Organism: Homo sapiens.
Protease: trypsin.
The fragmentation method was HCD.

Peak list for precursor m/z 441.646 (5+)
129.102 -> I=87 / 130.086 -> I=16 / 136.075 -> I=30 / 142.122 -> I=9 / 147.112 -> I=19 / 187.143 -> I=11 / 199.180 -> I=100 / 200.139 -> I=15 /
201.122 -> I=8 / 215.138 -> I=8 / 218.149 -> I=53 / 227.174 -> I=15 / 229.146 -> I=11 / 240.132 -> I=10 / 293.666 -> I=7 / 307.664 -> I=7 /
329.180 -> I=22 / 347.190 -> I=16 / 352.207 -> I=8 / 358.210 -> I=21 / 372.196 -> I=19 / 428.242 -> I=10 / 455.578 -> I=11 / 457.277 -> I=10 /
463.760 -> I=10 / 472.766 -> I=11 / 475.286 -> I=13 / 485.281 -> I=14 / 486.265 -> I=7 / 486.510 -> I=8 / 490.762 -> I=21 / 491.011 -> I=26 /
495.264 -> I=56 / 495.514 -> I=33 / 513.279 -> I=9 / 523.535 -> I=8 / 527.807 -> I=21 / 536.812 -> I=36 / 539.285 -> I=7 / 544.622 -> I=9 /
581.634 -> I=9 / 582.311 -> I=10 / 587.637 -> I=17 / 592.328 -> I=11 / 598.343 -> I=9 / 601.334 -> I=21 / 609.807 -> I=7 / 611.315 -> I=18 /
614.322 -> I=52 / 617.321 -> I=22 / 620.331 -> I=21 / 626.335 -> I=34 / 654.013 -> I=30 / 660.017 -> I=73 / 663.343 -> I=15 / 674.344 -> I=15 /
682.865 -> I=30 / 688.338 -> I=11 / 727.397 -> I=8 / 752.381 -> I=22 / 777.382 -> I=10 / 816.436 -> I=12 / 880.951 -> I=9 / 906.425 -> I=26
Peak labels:
147.112 → y1
218.149 → y2
347.190 → y3
475.286 → y4
536.812 → y9^2+
358.210 → y9^3+
601.334 → y10^2+
682.865 → y11^2+
455.578 → y11^3+
626.335 → y15^3+
660.017 → y16^3+
227.174 → b2
129.102 → y1-18
130.086 → y1-17
200.139 → y2-18
201.122 → y2-17
329.180 → y3-18
457.277 → y4-18
527.807 → y9-18^2+
592.328 → y10-18^2+
674.344 → y11-17^2+
199.180 → a2
187.143 → int(IT-28)
215.138 → int(IT)
372.196 → int(TNR)
485.281 → int(ITNR)
513.279 → int(NRLE)
136.075 → immonium Y
Peptide call: IITNRLEYEARNQKKEAK
Chance of being right: 99%
Other possibilities: nothing close
Mods: none; Theoretical neutral mass: 2203.2073 Da; Explained intensity: 57%; Bond coverage: 9 of 17; Precursor neutral mass: 2203.194 Da